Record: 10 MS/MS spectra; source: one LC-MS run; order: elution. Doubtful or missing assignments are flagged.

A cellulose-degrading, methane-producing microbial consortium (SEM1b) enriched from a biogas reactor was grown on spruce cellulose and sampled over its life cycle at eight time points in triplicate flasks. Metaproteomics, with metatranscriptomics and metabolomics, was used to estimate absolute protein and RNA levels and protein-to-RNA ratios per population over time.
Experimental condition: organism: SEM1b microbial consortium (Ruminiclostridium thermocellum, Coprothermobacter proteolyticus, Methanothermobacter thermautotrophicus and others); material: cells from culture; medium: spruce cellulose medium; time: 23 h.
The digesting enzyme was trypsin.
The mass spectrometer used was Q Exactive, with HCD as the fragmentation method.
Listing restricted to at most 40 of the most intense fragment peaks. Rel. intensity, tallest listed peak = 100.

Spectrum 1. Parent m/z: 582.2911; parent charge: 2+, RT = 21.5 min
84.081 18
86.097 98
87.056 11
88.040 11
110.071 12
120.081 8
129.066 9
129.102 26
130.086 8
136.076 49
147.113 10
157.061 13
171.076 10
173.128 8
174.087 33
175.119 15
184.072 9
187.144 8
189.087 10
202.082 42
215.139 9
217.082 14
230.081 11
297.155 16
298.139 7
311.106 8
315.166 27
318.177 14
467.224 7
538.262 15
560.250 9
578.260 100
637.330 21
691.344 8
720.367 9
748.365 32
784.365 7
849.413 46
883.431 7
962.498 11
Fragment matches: 147.11 -> y1 +K, 318.18 -> y4 +GGG, 578.26 -> y6 +PM[Dioxidation], 691.34 -> y7 +L, 748.37 -> y8 +G, 849.41 -> y9 +T, 962.50 -> y10 +L, 202.08 -> b2 +NS, 315.17 -> b3 +L, 129.10 -> y1-H2O, 130.09 -> y1-NH3, 184.07 -> b2-H2O, 297.16 -> b3-H2O, 298.14 -> b3-NH3, 87.06 -> a1, 174.09 -> a2, 187.14 -> LT-CO internal, 215.14 -> LT internal, 84.08 -> imm. K-NH3, 86.10 -> imm. L/I
Best candidate: NSLTGLPM[Dioxidation]GGGK
Confidence in the match: very likely, 85%
Lower-ranked matches: none
Mass error: +2.1 ppm | From protein: Glutamate dehydrogenase (Cthe_0374, A3DCD3) | Protein positions: 114-125

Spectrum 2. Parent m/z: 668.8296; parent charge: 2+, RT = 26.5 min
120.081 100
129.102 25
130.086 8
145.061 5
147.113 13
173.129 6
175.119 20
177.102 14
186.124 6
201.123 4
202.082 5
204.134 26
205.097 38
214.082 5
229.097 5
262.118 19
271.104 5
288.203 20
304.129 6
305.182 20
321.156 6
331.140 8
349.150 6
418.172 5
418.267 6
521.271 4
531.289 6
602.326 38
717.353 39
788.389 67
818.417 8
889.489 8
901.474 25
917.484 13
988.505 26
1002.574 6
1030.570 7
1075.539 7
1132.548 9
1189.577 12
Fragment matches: 175.12 -> y1 +R, 288.20 -> y2 +I, 531.29 -> y4 +NQ[Deamidated], 602.33 -> y5 +A, 717.35 -> y6 +D, 788.39 -> y7 +A, 901.47 -> y8 +L, 988.51 -> y9 +S, 1075.54 -> y10 +S, 1189.58 -> y12 +GG, 205.10 -> b2 +FG, 262.12 -> b3 +G, 349.15 -> b4 +S, 331.14 -> b4-H2O, 418.17 -> b5-H2O, 177.10 -> a2, 321.16 -> a4, 145.06 -> GS internal, 173.13 -> SL-CO internal, 201.12 -> SL internal, 202.08 -> GGS internal, 120.08 -> imm. F
Best candidate: FGGSSLADANQ[Deamidated]IR
Confidence in the match: likely, 75%
Lower-ranked matches: FGGSSLADAN[Deamidated]QIR (long shot, 20%)
From protein: Aspartokinase (Cthe_1375, A3DF78) | Protein positions: 6-18

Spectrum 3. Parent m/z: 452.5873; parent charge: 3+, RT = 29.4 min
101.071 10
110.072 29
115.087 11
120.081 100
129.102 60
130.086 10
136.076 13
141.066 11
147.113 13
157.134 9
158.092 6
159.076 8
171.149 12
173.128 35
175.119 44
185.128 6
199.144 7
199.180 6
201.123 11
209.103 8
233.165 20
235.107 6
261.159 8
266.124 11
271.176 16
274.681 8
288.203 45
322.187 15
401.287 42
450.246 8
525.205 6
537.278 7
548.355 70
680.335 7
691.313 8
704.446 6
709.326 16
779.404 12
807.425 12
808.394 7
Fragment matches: 175.12 -> y1 +R, 288.20 -> y2 +L, 401.29 -> y3 +I, 548.36 -> y4 +F, 274.68 -> y4++, 704.45 -> y6 +GV, 185.13 -> b2 +LA, 322.19 -> b3 +H, 450.25 -> b4 +Q, 537.28 -> b5 +S, 709.33 -> b7 +N[Deamidated]G, 808.39 -> b8 +V, 158.09 -> y1-NH3, 271.18 -> y2-NH3, 691.31 -> b7-H2O, 157.13 -> a2, 209.10 -> AH internal, 233.17 -> FI-CO internal, 261.16 -> FI internal, 266.12 -> HQ internal, 101.07 -> imm. Q, 110.07 -> imm. H, 120.08 -> imm. F
Best candidate: LAHQSN[Deamidated]GVFILR
Confidence in the match: near certain, 98%
Lower-ranked matches: none
Mass error: +3.2 ppm | From protein: Glutamate--tRNA ligase (gltX, A3DD54) | Protein positions: 62-73

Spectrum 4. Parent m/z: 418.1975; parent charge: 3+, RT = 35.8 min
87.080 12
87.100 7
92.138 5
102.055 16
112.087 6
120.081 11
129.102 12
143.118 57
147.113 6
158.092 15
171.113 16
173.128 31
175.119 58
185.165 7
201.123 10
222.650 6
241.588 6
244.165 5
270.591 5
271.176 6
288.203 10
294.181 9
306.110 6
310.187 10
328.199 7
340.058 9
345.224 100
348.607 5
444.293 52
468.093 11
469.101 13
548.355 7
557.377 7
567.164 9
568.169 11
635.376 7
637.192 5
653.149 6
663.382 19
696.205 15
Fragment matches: 175.12 -> y1 +R, 288.20 -> y2 +L, 345.22 -> y3 +G, 444.29 -> y4 +V, 222.65 -> y4++, 557.38 -> y5 +I, 468.09 -> b4, 567.16 -> b5 +V, 696.21 -> b6 +E, 158.09 -> y1-NH3, 271.18 -> y2-NH3, 328.20 -> y3-NH3, 129.10 -> a2, 143.12 -> GL-CO internal, 171.11 -> GL internal, 102.06 -> imm. E, 112.09 -> imm. R-NH3
Best candidate: VGEEVEIVGLR with an iron(III) ion in place of three protons (+52.911 Da); the site is not settled
Confidence in the match: very likely, 90%
Lower-ranked matches: none
From protein: Elongation factor Tu (tuf, B5Y989) | Protein positions: 249-259

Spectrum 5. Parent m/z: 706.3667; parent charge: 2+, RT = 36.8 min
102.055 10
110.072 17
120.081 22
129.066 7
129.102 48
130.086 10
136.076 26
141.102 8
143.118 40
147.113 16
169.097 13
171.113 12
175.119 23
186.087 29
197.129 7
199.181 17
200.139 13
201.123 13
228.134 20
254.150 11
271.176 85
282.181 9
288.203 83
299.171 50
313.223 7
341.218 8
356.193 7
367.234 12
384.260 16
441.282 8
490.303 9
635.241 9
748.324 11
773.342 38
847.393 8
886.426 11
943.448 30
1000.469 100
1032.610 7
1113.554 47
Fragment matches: 175.12 -> y1 +R, 288.20 -> y2 +I, 773.34 -> y7, 886.43 -> y8 +I, 943.45 -> y9 +G, 1000.47 -> y10 +G, 1113.55 -> y11 +L, 129.07 -> b2 +AG, 186.09 -> b3 +G, 299.17 -> b4 +I, 271.18 -> y2-NH3, 143.12 -> GI-CO internal, 171.11 -> GI internal, 201.12 -> IS internal, 228.13 -> GGI internal, 341.22 -> GGIL internal, 102.06 -> imm. E
Best candidate: AGGILGGISN[Ammonia-loss]GEDIR
Confidence in the match: likely, 65%
Lower-ranked matches: none

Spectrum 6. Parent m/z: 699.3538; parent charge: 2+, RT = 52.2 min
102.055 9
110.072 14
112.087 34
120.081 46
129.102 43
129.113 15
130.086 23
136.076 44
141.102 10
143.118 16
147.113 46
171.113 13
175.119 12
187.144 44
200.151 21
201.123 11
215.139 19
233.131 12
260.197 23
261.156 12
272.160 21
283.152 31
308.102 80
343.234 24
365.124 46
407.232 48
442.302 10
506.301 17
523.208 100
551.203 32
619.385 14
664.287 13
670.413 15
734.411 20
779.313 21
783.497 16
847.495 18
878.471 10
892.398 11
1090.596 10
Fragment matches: 147.11 -> y1 +K, 260.20 -> y2 +I, 407.23 -> y3 +M[Oxidation], 506.30 -> y4 +V, 619.39 -> y5 +L, 734.41 -> y6 +D, 847.50 -> y7 +L, 1090.60 -> y9 +GW, 308.10 -> b2 +RC[Trioxidation], 365.12 -> b3 +G, 551.20 -> b4 +W, 664.29 -> b5 +L, 779.31 -> b6 +D, 892.40 -> b7 +L, 129.10 -> y1-H2O, 130.09 -> y1-NH3, 343.23 -> y3-CH4SO, 442.30 -> y4-CH4SO, 670.41 -> y6-CH4SO, 783.50 -> y7-CH4SO, 129.11 -> a1, 523.21 -> a4, 112.09 -> imm. R-NH3
Best candidate: RC[Trioxidation]GWLDLVM[Oxidation]IK
Confidence in the match: very likely, 85%
Lower-ranked matches: none
Mass error: +6.3 ppm | From protein: Adenylosuccinate synthetase (purA, A3DK09) | Protein positions: 305-315

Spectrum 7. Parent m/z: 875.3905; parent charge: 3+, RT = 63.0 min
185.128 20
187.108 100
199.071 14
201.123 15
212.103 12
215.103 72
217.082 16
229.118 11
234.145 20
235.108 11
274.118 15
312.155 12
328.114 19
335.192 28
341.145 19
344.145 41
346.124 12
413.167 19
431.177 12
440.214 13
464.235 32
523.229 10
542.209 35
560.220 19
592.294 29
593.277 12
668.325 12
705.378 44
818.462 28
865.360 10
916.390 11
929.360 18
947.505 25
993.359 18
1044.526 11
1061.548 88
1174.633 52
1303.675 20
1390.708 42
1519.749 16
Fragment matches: -
Best candidate: none found

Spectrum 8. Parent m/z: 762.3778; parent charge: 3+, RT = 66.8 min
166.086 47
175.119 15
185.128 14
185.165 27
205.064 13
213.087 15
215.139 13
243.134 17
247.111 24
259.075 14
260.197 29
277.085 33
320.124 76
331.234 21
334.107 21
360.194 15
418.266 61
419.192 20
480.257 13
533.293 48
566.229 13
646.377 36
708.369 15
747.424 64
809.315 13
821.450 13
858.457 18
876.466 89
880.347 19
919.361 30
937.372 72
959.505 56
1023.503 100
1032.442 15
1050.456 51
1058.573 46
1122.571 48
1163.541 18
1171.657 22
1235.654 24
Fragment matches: 260.20 -> y2 +LK, 331.23 -> y3 +A, 418.27 -> y4 +S, 533.29 -> y5 +D, 646.38 -> y6 +L, 747.42 -> y7 +T, 876.47 -> y8 +E, 320.12 -> b3 +DGF, 419.19 -> b4 +V, 566.23 -> b5 +M[Oxidation], 809.32 -> b8 +GEG, 880.35 -> b9 +A, 937.37 -> b10 +G, 1050.46 -> b11 +I, 1163.54 -> b12 +I, 858.46 -> y8-H2O, 919.36 -> b10-H2O, 1032.44 -> b11-H2O, 185.13 -> AL internal, 205.06 -> M[Oxidation]G internal, 215.14 -> TL internal, 247.11 -> VM[Oxidation] internal, 334.11 -> M[Oxidation]GE internal
Best candidate: DGFVM[Oxidation]GEGAGIIIMETLDSALK at M+2
Confidence in the match: very likely, 90%
Lower-ranked matches: none
From protein: 3-oxoacyl-[acyl-carrier-protein] synthase 2 (fabF, F4LTK8) | Protein positions: 228-249

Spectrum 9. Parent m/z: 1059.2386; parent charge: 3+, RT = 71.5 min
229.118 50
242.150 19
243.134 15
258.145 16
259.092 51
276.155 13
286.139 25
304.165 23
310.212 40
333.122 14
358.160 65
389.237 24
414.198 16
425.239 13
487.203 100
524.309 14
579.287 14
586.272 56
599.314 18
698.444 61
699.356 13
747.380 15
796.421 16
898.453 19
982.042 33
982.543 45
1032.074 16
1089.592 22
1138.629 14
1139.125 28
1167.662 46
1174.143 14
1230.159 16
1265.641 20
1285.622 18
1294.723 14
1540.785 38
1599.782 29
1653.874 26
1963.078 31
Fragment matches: 276.16 -> y2 +EK, 389.24 -> y3 +L, 698.44 -> y6 +PLV, 1167.66 -> y10, 1540.79 -> y15, 1653.87 -> y16 +I, 1963.08 -> y19 +PLV, 982.04 -> y19++, 1138.63 -> y22++ +VDV, 1174.14 -> y23++ +A, 1294.72 -> y25++ +LQ, 229.12 -> b2 +DI, 358.16 -> b3 +E, 487.20 -> b4 +E, 586.27 -> b5 +V, 699.36 -> b6 +L, 898.45 -> b8 +QA, 258.15 -> y2-H2O, 242.15 -> LQ internal, 243.13 -> IE internal, 259.09 -> EE internal, 286.14 -> AVD internal, 310.21 -> VPL internal, 414.20 -> QAVD internal, 425.24 -> DVPL internal, 982.54 -> y19++ M+1, 1139.13 -> y22++ M+1
Best candidate: DIEEVLQAVDVPLVIGGSGDPEKDPLVLEK at M+2
Confidence in the match: very likely, 90%
Lower-ranked matches: none
From protein: Acetyl-CoA decarbonylase/synthase complex subunit delta (cdhD, O27747) | Protein positions: 171-200

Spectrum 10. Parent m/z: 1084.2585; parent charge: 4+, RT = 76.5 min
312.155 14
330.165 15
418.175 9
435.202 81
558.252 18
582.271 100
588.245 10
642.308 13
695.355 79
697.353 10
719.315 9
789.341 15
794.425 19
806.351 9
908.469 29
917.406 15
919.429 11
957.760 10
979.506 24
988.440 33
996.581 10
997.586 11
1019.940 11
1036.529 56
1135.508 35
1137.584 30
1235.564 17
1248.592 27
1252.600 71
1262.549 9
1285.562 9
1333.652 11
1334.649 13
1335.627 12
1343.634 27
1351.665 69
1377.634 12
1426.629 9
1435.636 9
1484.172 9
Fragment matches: 435.20 -> y3 +C[Carbamidomethyl]QK, 582.27 -> y4 +F, 695.36 -> y5 +L, 794.43 -> y6 +V, 908.47 -> y7 +N, 979.51 -> y8 +A, 1036.53 -> y9 +G, 1137.58 -> y10 +T, 1252.60 -> y11 +D, 1351.67 -> y12 +V, 1335.63 -> y34+++, 330.17 -> b3 +ITD, 642.31 -> b6 +PSQ, 789.34 -> b7 +M[Oxidation], 917.41 -> b8 +Q, 988.44 -> b9 +A, 1135.51 -> b10 +F, 1248.59 -> b11 +I, 1377.63 -> b12 +E, 1285.56 -> b21++, 1435.64 -> b24++ +VNS, 418.18 -> y3-NH3, 1235.56 -> y11-NH3, 1333.65 -> y12-H2O, 1334.65 -> y12-NH3, 312.16 -> b3-H2O, 1426.63 -> b24-H2O++, 588.25 -> PSQM[Oxidation]Q internal
Best candidate: ITDPSQM[Oxidation]QAFIEQEEQMIRDM[Dioxidation]VNSIVDTGANVLFC[Carbamidomethyl]QK
Confidence in the match: toss-up, 40%
Lower-ranked matches: ITDPSQM[Oxidation]QAFIEQEEQM[Dioxidation]IRDMVNSIVDTGANVLFC[Carbamidomethyl]QK (long shot, 35%)